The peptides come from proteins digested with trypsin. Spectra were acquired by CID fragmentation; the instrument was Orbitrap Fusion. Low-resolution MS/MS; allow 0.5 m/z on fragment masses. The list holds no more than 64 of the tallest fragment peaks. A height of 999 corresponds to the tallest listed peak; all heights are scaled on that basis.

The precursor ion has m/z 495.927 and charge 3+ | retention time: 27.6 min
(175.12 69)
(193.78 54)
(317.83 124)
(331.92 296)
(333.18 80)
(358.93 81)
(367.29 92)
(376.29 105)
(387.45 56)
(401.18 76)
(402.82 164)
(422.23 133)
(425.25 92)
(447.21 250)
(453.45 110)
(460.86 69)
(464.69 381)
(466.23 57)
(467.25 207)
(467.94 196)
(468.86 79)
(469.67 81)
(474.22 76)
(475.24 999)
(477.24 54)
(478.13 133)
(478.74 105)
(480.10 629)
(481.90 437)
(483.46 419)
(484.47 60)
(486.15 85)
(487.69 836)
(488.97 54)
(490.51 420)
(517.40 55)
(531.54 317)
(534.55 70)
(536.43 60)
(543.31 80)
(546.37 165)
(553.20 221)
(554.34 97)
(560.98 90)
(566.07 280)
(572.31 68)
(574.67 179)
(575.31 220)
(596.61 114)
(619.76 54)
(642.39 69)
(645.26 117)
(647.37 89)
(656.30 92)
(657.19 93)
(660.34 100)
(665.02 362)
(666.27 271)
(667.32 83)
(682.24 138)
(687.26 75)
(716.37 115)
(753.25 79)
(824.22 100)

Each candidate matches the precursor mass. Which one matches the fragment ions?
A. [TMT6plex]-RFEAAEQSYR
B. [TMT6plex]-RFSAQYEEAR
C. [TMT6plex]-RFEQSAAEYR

A, [TMT6plex]-RFEAAEQSYR.

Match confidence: confident, 99%
What each peak is:
531.54	b7++
331.92	b3++
553.20	y4
467.25	b6++
574.67	b8++
402.82	b5++
682.24	y5
645.26	b3-NH3
716.37	b4-NH3
824.22	y7
554.34	y4 isotope
656.30	b9++
425.25	y3
367.29	b4++
753.25	y6
175.12	y1
477.24	y8++
193.78	b1++